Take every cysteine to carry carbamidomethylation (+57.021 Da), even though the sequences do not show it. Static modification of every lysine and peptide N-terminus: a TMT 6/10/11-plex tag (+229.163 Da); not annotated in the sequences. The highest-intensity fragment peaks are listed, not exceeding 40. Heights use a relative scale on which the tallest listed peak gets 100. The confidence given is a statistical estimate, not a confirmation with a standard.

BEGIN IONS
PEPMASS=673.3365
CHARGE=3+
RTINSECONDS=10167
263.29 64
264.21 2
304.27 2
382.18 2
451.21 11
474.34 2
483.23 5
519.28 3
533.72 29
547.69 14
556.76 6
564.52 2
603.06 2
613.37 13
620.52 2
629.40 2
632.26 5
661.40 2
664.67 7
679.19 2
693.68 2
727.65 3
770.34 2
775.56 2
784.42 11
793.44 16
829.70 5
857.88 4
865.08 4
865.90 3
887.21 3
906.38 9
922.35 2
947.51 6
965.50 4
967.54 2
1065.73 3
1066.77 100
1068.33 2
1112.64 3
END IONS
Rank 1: AM[Oxidation]AIMN[Deamidated]SFINDIFER - highly likely
PTMs: oxidation on M2 and deamidation on N6; Formula: C86[13C]4H141N20[15N]O27S2; Mass error: +1.2 ppm; Matched intensity: 31%; Protein: Histone H2B (PAPYR_3997, A0ABQ8UJD0); Location: 60-74; Organism: Paratrimastix pyriformis; Neutral mass: 2016.988 Da
Assignments:
m/z 793.44: y6
m/z 547.69: b8-H2O²⁺
m/z 613.37: b9²⁺
m/z 784.42: b12²⁺
m/z 451.21: y3
m/z 906.38: y7
m/z 556.76: b8²⁺
m/z 947.51: b7-H2O
m/z 632.26: b4
m/z 483.23: b7²⁺
m/z 857.88: b13²⁺
m/z 965.50: b7
m/z 519.28: b3
m/z 1112.64: b8
m/z 304.27: y2
m/z 564.52: y4

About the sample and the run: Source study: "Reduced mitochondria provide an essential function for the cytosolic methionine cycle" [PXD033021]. Sample: Paratrimastix pyriformis. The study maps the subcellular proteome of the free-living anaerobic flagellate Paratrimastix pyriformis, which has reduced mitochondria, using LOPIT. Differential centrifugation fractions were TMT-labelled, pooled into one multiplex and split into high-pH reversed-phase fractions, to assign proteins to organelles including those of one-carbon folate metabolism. Recorded for this sample: material: cells; tmt channels: differential centrifugation subcellular fractions (LOPIT). Digestion was done with trypsin. Instrument and fragmentation method: Orbitrap Fusion, CID. Fragment m/z values are accurate only to about 0.5.